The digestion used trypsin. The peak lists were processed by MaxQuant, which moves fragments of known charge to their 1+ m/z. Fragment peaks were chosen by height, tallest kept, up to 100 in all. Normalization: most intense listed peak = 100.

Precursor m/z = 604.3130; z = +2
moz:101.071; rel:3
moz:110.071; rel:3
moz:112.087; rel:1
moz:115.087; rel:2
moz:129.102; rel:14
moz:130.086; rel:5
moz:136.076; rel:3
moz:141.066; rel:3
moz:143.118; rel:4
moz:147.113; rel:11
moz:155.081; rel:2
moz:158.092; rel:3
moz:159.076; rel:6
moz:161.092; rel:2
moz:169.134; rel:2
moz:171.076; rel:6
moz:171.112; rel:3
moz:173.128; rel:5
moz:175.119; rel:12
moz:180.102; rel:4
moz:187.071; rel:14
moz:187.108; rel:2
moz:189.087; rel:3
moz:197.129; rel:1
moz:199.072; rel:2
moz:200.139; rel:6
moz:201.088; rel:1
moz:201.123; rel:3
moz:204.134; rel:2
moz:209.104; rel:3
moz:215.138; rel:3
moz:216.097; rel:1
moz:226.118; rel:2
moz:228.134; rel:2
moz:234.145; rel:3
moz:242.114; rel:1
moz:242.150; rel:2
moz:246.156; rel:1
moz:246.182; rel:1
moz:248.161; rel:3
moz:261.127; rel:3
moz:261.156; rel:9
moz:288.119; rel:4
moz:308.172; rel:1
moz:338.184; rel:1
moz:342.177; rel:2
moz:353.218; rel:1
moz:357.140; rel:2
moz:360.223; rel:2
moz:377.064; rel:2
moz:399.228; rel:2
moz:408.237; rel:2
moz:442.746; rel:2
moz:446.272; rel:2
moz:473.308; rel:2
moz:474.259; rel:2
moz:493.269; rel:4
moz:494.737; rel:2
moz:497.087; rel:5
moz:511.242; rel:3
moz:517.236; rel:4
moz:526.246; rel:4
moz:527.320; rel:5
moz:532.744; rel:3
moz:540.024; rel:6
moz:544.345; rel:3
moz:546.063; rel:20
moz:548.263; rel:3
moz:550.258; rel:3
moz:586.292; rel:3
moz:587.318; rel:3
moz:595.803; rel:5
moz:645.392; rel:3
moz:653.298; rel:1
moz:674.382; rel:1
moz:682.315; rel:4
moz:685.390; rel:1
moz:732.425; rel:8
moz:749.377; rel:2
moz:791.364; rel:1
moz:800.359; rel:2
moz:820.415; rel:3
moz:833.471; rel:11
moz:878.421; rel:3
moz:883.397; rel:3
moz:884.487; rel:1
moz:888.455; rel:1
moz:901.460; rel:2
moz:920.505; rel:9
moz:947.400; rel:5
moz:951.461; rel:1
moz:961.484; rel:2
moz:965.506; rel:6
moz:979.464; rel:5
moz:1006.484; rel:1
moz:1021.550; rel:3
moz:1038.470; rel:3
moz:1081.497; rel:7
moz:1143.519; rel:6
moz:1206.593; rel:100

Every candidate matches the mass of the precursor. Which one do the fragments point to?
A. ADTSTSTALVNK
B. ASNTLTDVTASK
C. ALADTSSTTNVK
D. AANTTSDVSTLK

Candidate A.

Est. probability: 99%
Fragment matches: y1-H2O (129.10), b2 (187.07), y8 (833.47), y1 (147.11), y2 (261.16), y9 (920.51), y7 (732.43), a2 (159.08), y5-NH3 (527.32), precursor-NH3^2 (595.80), y1-NH3 (130.09), b3 (288.12), y10 (1021.55), y6 (645.39), y5 (544.35), y8-H2O^2 (408.24), y3 (360.22), b4-H2O (357.14), y4 (473.31)